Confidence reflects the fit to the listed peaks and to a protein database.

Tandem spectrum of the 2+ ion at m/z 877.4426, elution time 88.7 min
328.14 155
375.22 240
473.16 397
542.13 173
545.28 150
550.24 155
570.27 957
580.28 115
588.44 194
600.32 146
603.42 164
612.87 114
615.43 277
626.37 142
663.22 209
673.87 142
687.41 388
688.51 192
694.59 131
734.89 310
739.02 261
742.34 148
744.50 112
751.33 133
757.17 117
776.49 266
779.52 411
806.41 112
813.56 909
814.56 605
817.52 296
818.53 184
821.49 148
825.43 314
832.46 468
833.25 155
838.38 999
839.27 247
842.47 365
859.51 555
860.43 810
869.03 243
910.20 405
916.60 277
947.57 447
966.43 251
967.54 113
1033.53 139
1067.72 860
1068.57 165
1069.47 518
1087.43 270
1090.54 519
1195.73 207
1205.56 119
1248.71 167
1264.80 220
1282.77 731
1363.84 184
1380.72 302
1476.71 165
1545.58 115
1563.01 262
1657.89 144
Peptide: PIYVDVTQSSNDFLR
Probability correct: 99%
Could also be: n/a
Mods: none | Molecular formula: C78H120N20O26 | Error: +1.4 ppm | Explained intensity: 33% | Bond coverage: 9 of 14 | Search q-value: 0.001 | Peptide ends: one end was not made by the enzyme
Assignments: 473.16 (b4+); 550.24 (y4+); 570.27 (b5-H2O+); 588.44 (b5+); 687.41 (b6+); 688.51 (b6+ isotope); 751.33 (y6+); 821.49 (y7-NH3+); 838.38 (y7+); 839.27 (y7+ isotope); 916.60 (b8+); 966.43 (y8+); 967.54 (y8+ isotope); 1067.72 (y9+); 1068.57 (y9+ isotope); 1090.54 (b10+); 1380.72 (y12+)

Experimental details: Digestion was done with trypsin. Note that fragmentation was by CID. Fragment masses are of low resolution, good to about 0.5 m/z.